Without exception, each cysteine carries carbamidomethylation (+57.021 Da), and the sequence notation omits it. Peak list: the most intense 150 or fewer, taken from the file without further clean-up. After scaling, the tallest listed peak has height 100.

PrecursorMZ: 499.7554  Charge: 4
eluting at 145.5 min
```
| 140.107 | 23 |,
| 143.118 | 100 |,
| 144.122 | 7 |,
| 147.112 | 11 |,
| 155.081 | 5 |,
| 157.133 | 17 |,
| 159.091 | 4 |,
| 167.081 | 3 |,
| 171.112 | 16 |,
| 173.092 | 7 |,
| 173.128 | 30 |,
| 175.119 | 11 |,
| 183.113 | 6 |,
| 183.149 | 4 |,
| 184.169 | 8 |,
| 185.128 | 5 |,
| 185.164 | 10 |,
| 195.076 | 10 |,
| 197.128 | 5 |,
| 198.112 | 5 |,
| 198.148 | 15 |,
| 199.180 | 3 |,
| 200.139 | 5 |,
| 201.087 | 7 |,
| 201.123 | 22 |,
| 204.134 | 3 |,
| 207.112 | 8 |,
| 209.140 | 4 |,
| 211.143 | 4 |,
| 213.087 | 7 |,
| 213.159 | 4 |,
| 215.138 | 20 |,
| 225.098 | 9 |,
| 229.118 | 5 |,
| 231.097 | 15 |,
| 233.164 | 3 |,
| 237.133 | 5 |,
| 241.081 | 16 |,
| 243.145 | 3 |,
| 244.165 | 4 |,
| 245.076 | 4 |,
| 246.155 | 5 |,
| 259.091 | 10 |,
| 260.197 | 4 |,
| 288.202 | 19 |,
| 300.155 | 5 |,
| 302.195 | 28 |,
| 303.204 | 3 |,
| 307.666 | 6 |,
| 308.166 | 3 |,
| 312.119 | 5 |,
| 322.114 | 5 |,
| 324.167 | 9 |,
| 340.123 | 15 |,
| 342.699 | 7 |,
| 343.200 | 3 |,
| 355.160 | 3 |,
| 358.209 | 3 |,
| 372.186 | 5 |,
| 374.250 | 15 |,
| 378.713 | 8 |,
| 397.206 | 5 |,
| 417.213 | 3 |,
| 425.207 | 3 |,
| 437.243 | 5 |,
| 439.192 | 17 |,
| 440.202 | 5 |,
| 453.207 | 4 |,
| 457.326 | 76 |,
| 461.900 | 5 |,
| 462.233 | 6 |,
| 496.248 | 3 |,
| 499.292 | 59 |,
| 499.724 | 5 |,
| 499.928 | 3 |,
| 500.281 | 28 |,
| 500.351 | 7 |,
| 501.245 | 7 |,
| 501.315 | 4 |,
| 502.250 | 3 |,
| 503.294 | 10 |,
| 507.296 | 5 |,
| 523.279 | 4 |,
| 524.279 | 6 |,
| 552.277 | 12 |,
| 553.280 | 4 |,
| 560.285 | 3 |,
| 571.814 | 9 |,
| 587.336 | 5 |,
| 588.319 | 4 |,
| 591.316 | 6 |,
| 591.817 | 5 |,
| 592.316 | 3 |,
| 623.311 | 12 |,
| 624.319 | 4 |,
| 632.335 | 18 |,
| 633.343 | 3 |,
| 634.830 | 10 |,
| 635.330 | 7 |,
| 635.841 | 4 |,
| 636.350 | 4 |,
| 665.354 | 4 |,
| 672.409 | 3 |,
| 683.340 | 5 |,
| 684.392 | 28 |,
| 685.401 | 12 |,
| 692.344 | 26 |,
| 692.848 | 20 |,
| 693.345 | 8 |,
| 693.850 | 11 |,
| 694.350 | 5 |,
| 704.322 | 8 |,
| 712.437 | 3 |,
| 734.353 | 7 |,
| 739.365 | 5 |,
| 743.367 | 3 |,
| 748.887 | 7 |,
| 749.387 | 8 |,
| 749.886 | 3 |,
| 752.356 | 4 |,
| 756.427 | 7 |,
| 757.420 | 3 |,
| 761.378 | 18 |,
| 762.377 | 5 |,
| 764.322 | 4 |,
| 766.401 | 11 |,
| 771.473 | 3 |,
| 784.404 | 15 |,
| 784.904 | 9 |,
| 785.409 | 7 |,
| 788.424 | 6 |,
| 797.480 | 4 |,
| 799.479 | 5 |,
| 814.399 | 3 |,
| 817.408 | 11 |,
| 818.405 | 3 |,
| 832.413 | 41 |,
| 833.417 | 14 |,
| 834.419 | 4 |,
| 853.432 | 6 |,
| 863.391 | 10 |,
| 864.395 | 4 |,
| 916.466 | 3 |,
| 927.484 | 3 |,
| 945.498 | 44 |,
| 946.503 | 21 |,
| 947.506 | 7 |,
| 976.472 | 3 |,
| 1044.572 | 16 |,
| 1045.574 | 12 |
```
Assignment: GIEEAIDSHVIAEEEARK, 99%
PTMs: none | Calculated monoisotopic mass: 1994.9909 Da | Matched intensity: 41% | Cleavages seen: 15 of 17 | Protein: MICOS complex subunit MIC60 (immt, Q6PFS4) | Protein's organism: Danio rerio | Order not shown by the fragments: G1-I2, A16-R17
Peak assignments:
147.112  y1+
374.250  y3+
503.294  y4+
632.335  y5+
761.378  y6+
832.413  y7+
945.498  y8+
1044.572  y9+
591.316  y10++
634.830  y11++
692.344  y12++
461.900  y12+++
748.887  y13++
784.404  y14++
523.279  y14+++
171.112  b2+
300.155  b3+
243.145  y4-H2O++
307.666  y5-H2O++
743.367  y6-H2O+
372.186  y6-H2O++
814.399  y7-H2O+
927.484  y8-H2O+
683.340  y12-H2O++
143.118  a2+
322.114  int DSH-H2O
324.167  int SHV
340.123  int DSH
439.192  int DSHV
453.207  int IDSH
144.122  a2+ iso1
308.166  y5-H2O++ iso1
462.233  y12+++ iso1
591.817  y10++ iso1
592.316  y10++ iso2
633.343  y5+ iso1
635.330  y11++ iso1
692.848  y12++ iso1
693.345  y12++ iso2
693.850  y12++ iso3
749.387  y13++ iso1
749.886  y13++ iso2
762.377  y6+ iso1
784.904  y14++ iso1
785.409  y14++ iso2
833.417  y7+ iso1
834.419  y7+ iso2
946.503  y8+ iso1
947.506  y8+ iso2
1045.574  y9+ iso1

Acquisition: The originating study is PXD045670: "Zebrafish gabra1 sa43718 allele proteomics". The specimen is from Danio rerio. Sample conditions: material: whole brain homogenate. Proteolysis was carried out with trypsin. Instrument for these spectra: Q Exactive.